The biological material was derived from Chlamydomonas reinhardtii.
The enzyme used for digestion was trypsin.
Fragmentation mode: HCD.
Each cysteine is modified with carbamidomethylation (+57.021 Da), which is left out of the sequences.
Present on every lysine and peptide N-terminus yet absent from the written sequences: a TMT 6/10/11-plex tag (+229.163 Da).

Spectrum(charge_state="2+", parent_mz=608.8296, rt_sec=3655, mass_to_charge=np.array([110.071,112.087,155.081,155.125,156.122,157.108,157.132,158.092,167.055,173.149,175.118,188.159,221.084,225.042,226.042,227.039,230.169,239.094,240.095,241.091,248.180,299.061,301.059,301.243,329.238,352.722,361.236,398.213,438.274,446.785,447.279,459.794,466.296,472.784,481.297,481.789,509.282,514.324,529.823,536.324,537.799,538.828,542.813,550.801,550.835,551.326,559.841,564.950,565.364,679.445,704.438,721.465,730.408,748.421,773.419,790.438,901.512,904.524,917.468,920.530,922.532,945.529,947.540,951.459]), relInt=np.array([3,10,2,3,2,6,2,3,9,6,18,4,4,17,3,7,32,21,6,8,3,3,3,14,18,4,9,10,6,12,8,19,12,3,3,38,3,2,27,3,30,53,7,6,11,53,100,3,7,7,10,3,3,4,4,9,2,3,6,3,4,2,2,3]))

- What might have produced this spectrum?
  VHVRPGS[Phospho]R [confident]

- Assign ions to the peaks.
  110.071 = imm. H | 112.087 = imm. R-NH3 | 157.108 = y_1-H2O | 158.092 = y_1-NH3 | 175.118 = y_1 | 230.169 = cleaved tag | 301.243 = a_1 | 329.238 = b_1 | 352.722 = b_4-NH3 2+ | 361.236 = b_4 2+ | 398.213 = y_4-H3PO4 | 438.274 = b_6 2+ | 466.296 = b_2 | 472.784 = b_7-H3PO4 2+ | 559.841 = precursor-H3PO4 2+ | 565.364 = b_3 | 704.438 = b_4-NH3 | 721.465 = b_4 | 790.438 = y_7-H3PO4

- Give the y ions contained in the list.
  y1.

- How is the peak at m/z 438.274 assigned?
  You are looking at b_6 2+ at m/z 438.274, which corresponds to the first 6 residues (VHVRPG), charge 2+.

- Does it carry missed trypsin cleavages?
  It has none.

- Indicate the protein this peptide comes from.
  Uncharacterized protein (CHLRE_07g350350v5, A8IU61), residues 1068 to 1075.